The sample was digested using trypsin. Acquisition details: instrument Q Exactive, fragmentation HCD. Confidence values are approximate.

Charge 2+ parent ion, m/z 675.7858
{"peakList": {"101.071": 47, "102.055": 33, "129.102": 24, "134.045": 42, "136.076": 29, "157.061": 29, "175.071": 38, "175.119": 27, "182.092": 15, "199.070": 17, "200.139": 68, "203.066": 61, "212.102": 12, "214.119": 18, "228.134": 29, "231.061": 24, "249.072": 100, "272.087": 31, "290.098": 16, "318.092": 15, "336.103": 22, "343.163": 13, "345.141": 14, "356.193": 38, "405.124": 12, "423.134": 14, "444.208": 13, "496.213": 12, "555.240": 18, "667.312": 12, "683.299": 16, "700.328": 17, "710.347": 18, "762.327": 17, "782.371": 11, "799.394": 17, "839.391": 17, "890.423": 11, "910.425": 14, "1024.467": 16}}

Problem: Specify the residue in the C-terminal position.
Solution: D (aspartate).

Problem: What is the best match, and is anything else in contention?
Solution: NLQTENVESSDD
Posterior probability: 99%

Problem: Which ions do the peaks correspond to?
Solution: 101.071 (imm. Q); 102.055 (imm. E); 134.045 (y1); 157.061 (int SS-18); 175.071 (int SS); 200.139 (a2); 203.066 (int SD); 214.119 (int NV); 228.134 (b2); 231.061 (y2-18); 249.072 (y2); 272.087 (int SSD-18); 290.098 (int SSD); 318.092 (y3-18); 336.103 (y3); 343.163 (int ENV); 345.141 (int TEN); 356.193 (b3); 405.124 (y4-18); 423.134 (y4); 444.208 (int TENV); 683.299 (b6-17); 700.328 (b6); 782.371 (b7-17); 799.394 (b7); 910.425 (b8-18)

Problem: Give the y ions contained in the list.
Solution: y1, y2, y3 and y4.

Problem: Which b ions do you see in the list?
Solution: b2, b3, b6 and b7.